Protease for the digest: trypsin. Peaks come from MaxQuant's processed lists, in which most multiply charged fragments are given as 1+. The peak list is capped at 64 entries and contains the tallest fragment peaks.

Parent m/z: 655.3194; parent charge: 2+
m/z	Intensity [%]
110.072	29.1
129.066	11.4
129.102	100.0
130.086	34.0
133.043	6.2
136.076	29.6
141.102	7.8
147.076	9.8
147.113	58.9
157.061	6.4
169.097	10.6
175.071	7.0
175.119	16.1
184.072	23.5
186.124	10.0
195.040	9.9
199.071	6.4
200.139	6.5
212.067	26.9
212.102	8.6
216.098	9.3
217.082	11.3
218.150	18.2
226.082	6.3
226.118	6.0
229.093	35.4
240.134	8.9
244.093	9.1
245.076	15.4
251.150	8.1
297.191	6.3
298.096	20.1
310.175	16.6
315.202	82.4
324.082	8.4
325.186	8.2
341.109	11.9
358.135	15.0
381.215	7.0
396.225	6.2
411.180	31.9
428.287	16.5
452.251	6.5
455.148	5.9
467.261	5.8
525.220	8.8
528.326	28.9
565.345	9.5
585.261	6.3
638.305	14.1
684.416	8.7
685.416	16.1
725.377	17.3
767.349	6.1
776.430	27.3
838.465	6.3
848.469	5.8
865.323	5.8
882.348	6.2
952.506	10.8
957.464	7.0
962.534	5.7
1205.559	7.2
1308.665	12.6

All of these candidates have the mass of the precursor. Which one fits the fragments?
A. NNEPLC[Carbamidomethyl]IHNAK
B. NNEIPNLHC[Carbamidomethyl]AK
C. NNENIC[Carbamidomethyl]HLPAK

Answer: C

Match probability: 0.99
Assigned peaks: 110.072 [imm. H] | 129.102 [y1-H2O] | 130.086 [y1-NH3] | 133.043 [imm. C(cam)] | 147.113 [y1] | 200.139 [y2-H2O] | 212.067 [b2-NH3] | 218.150 [y2] | 229.093 [b2] | 297.191 [y3-H2O] | 315.202 [y3] | 341.109 [b3-NH3] | 358.135 [b3] | 411.180 [int(IC[Carbamidomethyl]H)] | 428.287 [y4] | 455.148 [b4-NH3] | 525.220 [int(NIC[Carbamidomethyl]H)] | 565.345 [y5] | 585.261 [b5] | 725.377 [y6] | 838.465 [y7] | 865.323 [b7-NH3] | 882.348 [b7] | 952.506 [y8]